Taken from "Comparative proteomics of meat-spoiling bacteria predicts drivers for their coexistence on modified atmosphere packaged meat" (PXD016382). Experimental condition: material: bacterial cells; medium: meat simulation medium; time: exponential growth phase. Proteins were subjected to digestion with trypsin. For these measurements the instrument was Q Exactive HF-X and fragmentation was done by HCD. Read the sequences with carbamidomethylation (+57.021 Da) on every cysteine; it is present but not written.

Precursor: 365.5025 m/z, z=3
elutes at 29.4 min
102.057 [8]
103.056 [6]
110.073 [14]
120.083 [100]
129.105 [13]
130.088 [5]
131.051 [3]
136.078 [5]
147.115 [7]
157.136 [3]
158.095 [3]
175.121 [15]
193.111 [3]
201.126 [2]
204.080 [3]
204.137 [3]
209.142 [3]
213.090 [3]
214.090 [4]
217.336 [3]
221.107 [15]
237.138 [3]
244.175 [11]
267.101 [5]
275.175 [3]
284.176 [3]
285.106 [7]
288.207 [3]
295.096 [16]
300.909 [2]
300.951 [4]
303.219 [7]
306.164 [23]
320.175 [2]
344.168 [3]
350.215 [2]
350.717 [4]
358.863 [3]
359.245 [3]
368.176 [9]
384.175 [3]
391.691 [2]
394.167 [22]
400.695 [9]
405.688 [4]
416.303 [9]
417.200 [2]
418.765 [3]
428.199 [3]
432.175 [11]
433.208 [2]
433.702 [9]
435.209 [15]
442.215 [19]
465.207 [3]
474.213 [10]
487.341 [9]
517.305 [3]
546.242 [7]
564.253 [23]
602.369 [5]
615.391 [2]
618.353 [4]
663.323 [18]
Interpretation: FM[Oxidation]HVEEMR (0.99)
PTMs: oxidation on M2
Chemical formula: C46H71N13O14S2
Theoretical neutral mass: 1093.4685 Da
Bond coverage: 7 of 7
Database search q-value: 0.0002
Protein's organism: Brochothrix thermosphacta
Order not fixed by the main ion series: none
Peak labels:
102.057 [8] (imm(E))
103.056 [6] (?)
110.073 [14] (imm(H))
120.083 [100] (imm(F))
129.105 [13] (?)
130.088 [5] (?)
131.051 [3] (?)
136.078 [5] (?)
147.115 [7] (?)
157.136 [3] (?)
158.095 [3] (y1-NH3)
175.121 [15] (y1)
193.111 [3] (?)
201.126 [2] (?)
204.080 [3] (?)
204.137 [3] (?)
209.142 [3] (internal-HV-CO)
213.090 [3] (?)
214.090 [4] (?)
217.336 [3] (?)
221.107 [15] (?)
237.138 [3] (internal-HV)
244.175 [11] (?)
267.101 [5] (?)
275.175 [3] (?)
284.176 [3] (?)
285.106 [7] (internal-M[Oxidation]H)
288.207 [3] (?)
295.096 [16] (?)
300.909 [2] (?)
300.951 [4] (?)
303.219 [7] (?)
306.164 [23] (y2)
320.175 [2] (?)
344.168 [3] (prec-CH4SO^3+)
350.215 [2] (?)
350.717 [4] (?)
358.863 [3] (?)
359.245 [3] (?)
368.176 [9] (b3-CH4SO)
384.175 [3] (internal-M[Oxidation]HV)
391.691 [2] (y6-H2O^2+)
394.167 [22] (?)
400.695 [9] (y6^2+)
405.688 [4] (?)
416.303 [9] (?)
417.200 [2] (y3-H2O)
418.765 [3] (?)
428.199 [3] (?)
432.175 [11] (b3)
433.208 [2] (?)
433.702 [9] (?)
435.209 [15] (y3)
442.215 [19] (y7-CH4SO^2+)
465.207 [3] (y7-H2O^2+)
474.213 [10] (y7^2+)
487.341 [9] (?)
517.305 [3] (?)
546.242 [7] (y4-H2O)
564.253 [23] (y4)
602.369 [5] (?)
615.391 [2] (?)
618.353 [4] (?)
663.323 [18] (y5)